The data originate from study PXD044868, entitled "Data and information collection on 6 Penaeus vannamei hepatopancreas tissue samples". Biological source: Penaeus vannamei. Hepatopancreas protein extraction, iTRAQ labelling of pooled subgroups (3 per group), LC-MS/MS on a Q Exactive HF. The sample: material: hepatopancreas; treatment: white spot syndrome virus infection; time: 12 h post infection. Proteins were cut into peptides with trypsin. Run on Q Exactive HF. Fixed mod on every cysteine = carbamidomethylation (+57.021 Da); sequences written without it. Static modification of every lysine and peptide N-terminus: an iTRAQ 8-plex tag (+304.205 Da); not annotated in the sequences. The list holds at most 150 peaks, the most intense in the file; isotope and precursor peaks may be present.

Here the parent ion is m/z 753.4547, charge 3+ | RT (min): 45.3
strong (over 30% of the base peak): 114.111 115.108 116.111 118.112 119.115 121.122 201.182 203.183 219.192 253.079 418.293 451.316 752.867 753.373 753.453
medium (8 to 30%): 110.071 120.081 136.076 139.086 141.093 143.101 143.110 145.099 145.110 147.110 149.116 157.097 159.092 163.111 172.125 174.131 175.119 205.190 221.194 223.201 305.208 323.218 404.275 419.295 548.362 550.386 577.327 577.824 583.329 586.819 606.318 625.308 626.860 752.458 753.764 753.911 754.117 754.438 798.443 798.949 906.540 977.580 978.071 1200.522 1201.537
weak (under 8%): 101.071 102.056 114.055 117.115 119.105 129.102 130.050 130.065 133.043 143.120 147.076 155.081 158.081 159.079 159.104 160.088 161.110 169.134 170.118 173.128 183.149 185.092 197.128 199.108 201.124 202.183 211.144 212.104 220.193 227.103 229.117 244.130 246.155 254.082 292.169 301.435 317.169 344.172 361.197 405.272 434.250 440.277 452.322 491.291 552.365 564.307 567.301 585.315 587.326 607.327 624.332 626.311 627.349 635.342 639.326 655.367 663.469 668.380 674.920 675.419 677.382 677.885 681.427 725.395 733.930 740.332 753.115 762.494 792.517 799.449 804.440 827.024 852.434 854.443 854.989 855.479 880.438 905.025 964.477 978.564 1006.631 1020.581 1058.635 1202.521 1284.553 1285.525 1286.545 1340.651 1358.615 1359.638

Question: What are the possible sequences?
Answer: WDKDVTLELVK
ID confidence: secure

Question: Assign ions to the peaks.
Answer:
mz,ion
102.056,imm. E
114.111,reporter ion
115.108,reporter ion
116.111,reporter ion
117.115,reporter ion
118.112,reporter ion
119.105,reporter ion
119.115,reporter ion
121.122,reporter ion
159.092,imm. W
451.316,y1
452.322,y1 isotope
491.291,b1
550.386,y2
577.327,b4²⁺
577.824,b4²⁺ isotope
606.318,b2
607.327,b2 isotope
626.860,b5²⁺
663.469,y3
668.380,b6-H2O²⁺
677.382,b6²⁺
677.885,b6²⁺ isotope
733.930,b7²⁺
753.453,precursor³⁺
792.517,y4
798.443,b8²⁺
798.949,b8²⁺ isotope
799.449,b8²⁺ 2nd isotope
827.024,y9²⁺
854.989,b9²⁺
1006.631,y6